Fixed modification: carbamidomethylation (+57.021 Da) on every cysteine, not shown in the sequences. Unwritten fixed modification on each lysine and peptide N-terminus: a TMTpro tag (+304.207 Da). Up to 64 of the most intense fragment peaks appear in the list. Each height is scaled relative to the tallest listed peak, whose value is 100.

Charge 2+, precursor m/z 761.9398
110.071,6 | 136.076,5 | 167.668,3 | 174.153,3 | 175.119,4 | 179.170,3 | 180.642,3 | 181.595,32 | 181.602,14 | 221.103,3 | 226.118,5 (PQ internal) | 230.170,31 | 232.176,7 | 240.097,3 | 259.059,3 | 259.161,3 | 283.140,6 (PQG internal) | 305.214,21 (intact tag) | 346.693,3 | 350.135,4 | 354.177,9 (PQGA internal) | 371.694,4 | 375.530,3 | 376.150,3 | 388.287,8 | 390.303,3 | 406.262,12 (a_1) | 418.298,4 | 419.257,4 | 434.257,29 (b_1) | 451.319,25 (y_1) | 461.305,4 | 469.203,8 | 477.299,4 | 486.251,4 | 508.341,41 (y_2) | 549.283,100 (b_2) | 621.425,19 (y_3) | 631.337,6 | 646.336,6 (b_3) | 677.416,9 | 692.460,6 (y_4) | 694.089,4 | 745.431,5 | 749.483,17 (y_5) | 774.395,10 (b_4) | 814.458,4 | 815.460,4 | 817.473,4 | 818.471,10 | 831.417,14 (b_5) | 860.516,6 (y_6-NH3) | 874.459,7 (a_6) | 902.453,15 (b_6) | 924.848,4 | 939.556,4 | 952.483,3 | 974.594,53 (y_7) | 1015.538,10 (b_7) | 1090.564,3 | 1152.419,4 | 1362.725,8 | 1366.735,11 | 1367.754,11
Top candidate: EDPQGALGK, probability 99%
Intensity explained: 60%
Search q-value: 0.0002
Protein: Epiplakin (Eppk1, Q8R0W0)
Protein's organism: Mus musculus

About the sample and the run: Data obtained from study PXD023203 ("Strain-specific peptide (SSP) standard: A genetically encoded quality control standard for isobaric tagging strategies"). Organism(s): Mus musculus. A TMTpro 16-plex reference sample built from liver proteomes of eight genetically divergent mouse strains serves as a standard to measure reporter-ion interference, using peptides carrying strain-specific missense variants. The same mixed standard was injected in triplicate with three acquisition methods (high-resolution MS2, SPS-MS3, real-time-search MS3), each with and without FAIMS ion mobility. Experimental condition: material: liver; mixed channels: liver from 8 mouse strains (129S1/SvImJ, A/J, C57BL/6J, CAST/EiJ, NOD/ShiLtJ, NZO/HlLtJ, PWK/PhJ, WSB/EiJ). Proteins were digested with trypsin. The spectra come from Orbitrap Eclipse, and fragmentation was by HCD.